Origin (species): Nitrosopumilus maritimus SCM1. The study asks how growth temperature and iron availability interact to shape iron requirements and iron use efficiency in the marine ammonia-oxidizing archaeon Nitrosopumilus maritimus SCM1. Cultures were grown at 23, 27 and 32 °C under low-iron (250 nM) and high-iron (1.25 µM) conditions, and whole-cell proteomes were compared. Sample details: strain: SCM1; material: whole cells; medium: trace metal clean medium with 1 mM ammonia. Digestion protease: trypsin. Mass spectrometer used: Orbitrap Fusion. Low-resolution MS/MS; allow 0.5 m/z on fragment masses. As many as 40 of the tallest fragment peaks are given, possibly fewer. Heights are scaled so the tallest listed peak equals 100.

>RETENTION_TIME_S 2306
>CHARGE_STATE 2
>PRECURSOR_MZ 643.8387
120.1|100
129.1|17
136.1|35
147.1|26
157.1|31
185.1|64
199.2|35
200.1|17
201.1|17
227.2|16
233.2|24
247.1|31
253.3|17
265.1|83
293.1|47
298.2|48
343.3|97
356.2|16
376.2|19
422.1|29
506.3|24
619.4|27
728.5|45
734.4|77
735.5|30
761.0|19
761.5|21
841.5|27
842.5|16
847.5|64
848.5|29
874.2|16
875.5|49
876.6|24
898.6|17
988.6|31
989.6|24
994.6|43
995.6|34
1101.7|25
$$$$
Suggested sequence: EYFIDIYPVK - 99%
PTMs: none
Elemental formula: C64H91N11O17
Monoisotopic mass: 1285.6594 Da
Error: +2.6 ppm
Bond coverage: 7 of 9
Protein: Peptide chain release factor subunit 1 (prf1, A9A1E3)
Observed mass: 1285.663 Da
Order taken from the database: E1-Y2, P8-V9
Marked peaks: 120.1 imm(F) | 343.3 y3 | 265.1 a2 | 734.4 y6 | 847.5 y7 | 293.1 b2 | 994.6 y8 | 136.1 imm(Y) | 995.6 y8 isotope | 735.5 y6 isotope | 848.5 y7 isotope | 422.1 b3-H2O | 619.4 y5 | 147.1 y1 | 506.3 y4 | 129.1 y1-H2O